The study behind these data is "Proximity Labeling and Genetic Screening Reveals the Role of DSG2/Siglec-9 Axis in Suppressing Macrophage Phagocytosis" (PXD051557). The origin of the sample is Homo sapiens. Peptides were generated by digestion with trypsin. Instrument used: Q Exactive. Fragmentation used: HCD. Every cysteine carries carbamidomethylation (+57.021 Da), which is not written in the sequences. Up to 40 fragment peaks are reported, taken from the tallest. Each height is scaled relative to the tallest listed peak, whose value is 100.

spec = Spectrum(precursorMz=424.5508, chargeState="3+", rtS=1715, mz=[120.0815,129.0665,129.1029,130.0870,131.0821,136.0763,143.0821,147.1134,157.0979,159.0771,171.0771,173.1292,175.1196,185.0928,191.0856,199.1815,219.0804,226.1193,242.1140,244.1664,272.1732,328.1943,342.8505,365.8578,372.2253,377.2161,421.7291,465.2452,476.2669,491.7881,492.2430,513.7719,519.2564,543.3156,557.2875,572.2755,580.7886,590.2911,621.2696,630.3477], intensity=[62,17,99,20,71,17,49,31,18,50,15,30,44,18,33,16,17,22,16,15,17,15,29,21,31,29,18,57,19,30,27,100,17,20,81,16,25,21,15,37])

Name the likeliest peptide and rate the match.
* SASPSVGEERPR (confidence 99%)

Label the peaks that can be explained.
513.7719 (y9 2+); 557.2875 (y10 2+); 131.0821 (a2); 465.2452 (y8 2+); 159.0771 (b2); 175.1196 (y1); 342.8505 (y9 3+); 421.7291 (y7 2+); 272.1732 (y2)